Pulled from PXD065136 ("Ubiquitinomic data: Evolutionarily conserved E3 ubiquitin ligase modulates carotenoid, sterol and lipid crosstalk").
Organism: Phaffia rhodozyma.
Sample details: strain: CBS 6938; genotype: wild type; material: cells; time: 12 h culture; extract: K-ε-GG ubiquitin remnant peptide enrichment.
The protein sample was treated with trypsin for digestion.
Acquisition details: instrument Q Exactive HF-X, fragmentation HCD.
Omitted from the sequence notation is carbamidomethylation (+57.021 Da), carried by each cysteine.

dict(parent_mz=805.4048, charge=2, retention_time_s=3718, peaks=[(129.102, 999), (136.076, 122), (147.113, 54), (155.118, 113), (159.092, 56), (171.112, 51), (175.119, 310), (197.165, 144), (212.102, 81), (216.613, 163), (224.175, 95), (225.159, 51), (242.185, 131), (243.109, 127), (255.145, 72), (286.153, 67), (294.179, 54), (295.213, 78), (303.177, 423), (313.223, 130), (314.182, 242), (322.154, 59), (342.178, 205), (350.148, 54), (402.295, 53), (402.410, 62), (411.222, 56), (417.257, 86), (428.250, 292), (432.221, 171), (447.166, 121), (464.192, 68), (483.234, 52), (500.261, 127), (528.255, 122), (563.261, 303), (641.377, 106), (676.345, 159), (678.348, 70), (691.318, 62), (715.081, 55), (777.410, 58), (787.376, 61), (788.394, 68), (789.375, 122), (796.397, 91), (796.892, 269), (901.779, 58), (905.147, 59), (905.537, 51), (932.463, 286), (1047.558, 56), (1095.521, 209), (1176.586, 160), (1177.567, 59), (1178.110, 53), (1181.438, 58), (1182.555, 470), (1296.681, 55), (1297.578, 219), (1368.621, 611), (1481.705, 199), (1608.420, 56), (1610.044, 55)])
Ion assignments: {"imm. Y": 136.08, "y1": 175.12, "b2-H2O": 224.18, "b2-NH3": 225.16, "b2": 242.19, "y2-NH3": 286.15, "b3-H2O": 295.21, "y2": 303.18, "b3": 313.22, "b4-NH3": 411.22, "b4": 428.25, "y3": 432.22, "y4": 563.26, "y5": 676.35, "b6": 678.35, "y6-NH3": 787.38, "b7-H2O": 788.39, "b7-NH3": 789.38, "parent-H2O++": 796.40, "parent-NH3++": 796.89, "y7": 932.46, "b9": 1047.56, "y8": 1095.52, "y9": 1182.56, "y10": 1297.58, "y11": 1368.62, "y12": 1481.71}
First choice: KLADSYQQIMEQR, probability 99%
Mods: none
Molecular formula: C68H112N20O23S
Theoretical neutral mass: 1608.7930 Da
Error: +1.3 ppm
Cleavages seen: 11 of 12
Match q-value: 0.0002
From protein: Nascent polypeptide-associated complex subunit beta (A0A0F7SK58)
Organism: Phaffia rhodozyma
Stretches of unproven order: none